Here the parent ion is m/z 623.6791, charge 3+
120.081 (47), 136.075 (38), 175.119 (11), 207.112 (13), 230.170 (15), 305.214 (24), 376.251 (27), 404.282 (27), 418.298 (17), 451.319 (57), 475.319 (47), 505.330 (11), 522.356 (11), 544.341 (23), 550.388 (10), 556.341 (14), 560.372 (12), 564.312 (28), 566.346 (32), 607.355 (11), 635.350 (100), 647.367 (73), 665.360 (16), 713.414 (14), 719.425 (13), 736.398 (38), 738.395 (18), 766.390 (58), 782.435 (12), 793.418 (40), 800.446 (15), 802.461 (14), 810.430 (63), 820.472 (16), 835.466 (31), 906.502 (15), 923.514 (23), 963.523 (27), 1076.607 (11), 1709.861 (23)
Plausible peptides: {"(tmtpro)-VC(cam)TQLQVLTEAFR": "98%"}
Molecular formula: C76[13C]7H138N20[15N]2O24S | Precursor mass error: +0.2 ppm | Explained intensity: 29% | Bond coverage: 8 of 12 | Protein match: Peflin (Pef1, Q8BFY6) | Protein positions: 237-249 | Taxon: Mus musculus | Observed mass: 1868.015 Da | Residues the ladder does not order: L8-F12
Fragment ions: immonium F 120.081; b4+ 793.418; y6+ 736.398; y7+ 835.466; b2+ 564.312; b1+ 404.282; y8+ 963.523; intact tag 305.214; b3+ 665.360; b5+ 906.502; y1+ 175.119; y9+ 1076.607

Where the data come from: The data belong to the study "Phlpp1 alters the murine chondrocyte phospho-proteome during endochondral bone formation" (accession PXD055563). The sample is from Mus musculus. Proteolysis: trypsin. Data acquired on Orbitrap Fusion Lumos.